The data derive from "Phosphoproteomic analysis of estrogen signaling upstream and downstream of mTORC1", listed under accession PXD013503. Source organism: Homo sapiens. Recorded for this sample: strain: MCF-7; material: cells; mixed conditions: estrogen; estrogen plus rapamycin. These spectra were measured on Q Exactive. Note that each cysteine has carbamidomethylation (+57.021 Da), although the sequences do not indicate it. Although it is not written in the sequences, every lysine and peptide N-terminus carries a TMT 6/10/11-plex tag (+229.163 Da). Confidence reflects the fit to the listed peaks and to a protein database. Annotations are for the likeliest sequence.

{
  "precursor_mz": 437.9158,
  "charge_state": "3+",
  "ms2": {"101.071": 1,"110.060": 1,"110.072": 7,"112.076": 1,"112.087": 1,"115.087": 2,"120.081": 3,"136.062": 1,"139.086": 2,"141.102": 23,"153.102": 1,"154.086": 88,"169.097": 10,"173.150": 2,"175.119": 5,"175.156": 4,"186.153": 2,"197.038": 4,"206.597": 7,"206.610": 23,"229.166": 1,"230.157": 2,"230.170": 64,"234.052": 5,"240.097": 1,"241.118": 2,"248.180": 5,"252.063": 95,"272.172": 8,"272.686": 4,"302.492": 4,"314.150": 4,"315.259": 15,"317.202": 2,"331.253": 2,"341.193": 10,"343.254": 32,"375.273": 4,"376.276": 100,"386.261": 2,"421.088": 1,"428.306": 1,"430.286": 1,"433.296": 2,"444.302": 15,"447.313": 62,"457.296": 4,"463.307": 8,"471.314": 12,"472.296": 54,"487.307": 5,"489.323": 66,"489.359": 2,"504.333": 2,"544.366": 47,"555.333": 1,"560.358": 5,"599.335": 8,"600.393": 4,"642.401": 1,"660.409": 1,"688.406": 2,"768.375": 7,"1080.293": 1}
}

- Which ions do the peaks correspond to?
  376.276 y1
447.313 y2
230.157 y4+++
343.254 b1
457.296 b2
430.286 y2-NH3
315.259 a1
101.071 imm(Q)
230.170 intact tag

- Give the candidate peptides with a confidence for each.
  - LNS(+79.97)QLAK (fairly confident, 90%)